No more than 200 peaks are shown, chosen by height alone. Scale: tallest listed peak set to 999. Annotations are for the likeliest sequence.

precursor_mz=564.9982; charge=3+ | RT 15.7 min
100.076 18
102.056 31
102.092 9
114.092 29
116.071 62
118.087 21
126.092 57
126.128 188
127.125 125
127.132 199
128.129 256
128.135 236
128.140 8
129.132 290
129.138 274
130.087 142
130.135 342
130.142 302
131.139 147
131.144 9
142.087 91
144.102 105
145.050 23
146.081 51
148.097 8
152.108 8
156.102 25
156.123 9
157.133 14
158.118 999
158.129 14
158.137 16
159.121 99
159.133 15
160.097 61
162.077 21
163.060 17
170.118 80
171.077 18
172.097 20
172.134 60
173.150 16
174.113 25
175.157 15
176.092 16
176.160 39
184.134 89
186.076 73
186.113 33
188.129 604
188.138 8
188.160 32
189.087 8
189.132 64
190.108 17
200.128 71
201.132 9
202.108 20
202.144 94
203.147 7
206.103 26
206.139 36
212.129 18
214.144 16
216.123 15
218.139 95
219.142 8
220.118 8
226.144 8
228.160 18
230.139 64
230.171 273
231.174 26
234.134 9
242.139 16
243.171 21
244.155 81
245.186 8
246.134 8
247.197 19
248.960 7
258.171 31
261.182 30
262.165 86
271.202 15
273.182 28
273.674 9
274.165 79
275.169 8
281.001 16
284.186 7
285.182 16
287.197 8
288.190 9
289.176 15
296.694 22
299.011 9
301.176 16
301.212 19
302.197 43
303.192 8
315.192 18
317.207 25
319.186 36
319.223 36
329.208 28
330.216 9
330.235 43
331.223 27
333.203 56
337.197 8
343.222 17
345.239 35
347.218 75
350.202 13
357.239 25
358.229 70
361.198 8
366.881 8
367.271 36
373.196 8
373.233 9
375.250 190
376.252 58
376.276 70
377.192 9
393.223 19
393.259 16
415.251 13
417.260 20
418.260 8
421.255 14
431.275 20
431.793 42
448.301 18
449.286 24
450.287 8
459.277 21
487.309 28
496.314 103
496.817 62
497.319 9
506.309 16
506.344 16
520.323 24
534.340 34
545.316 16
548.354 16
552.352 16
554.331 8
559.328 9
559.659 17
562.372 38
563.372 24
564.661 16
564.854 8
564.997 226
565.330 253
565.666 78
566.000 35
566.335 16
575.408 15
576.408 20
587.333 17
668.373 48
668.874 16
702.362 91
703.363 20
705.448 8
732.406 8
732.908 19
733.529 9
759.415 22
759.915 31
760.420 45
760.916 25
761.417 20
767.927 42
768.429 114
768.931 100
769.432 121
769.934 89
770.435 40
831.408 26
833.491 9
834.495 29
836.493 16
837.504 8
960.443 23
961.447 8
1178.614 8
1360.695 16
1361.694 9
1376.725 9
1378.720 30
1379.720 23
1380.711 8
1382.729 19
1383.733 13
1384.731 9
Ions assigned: 376.276 = y1, 733.529 = y2, 367.271 = y2++, 431.793 = y3++, 496.314 = y4++, 668.373 = y7++, 358.229 = b1, 459.277 = b2, 587.333 = b3, 702.362 = b4, 831.408 = b5, 960.443 = b6, 487.309 = y4-H2O++, 545.316 = y5-NH3++, 330.235 = a1, 564.997 = prec+++, 102.056 = E immonium, 230.171 = tag ion, 126.128 = reporter ion, 127.125 = reporter ion, 127.132 = reporter ion, 128.129 = reporter ion, 128.135 = reporter ion, 128.140 = reporter ion, 129.132 = reporter ion, 129.138 = reporter ion, 130.135 = reporter ion, 130.142 = reporter ion, 131.139 = reporter ion, 131.144 = reporter ion, 231.174 = tag ion M+1, 496.817 = y4++ M+1, 497.319 = y4++ M+2, 565.330 = prec+++ M+1, 565.666 = prec+++ M+2, 566.000 = prec+++ M+3, 668.874 = y7++ M+1, 703.363 = b4 M+1, 961.447 = b6 M+1
Assignment: [TMT6plex]-QTQDEEK[TMT6plex]K[TMT6plex], probability 90%
Modified residues: a TMT 6/10/11-plex tag on the N-terminus, a TMT 6/10/11-plex tag on K7 and a TMT 6/10/11-plex tag on K8 | Calculated mass: 1691.9662 Da | Share of listed intensity explained: 39% | Protein: Arf-GAP with SH3 domain, ANK repeat and PH domain-containing protein 1 (Asap1, Q9QWY8) | Location: 277-284 | Measured neutral mass: 1691.973 Da | Stretches of unproven order: none

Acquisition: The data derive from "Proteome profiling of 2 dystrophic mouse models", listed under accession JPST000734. The sample analysed here came from Mus musculus. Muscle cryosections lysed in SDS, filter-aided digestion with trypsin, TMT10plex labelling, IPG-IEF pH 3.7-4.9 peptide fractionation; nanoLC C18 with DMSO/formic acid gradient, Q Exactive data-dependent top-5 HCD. The sample: strain: C57BL/6 background; material: tibialis anterior muscle; health: mixed: healthy and Duchenne muscular dystrophy models; time: 80 weeks of age; multiplexed genotypes: wild type, mdx, mdx52 (3 mice each); fraction: IEF fraction 67. Digestion of the proteins employed trypsin. The mass spectrometer used was Q Exactive, with HCD as the fragmentation method.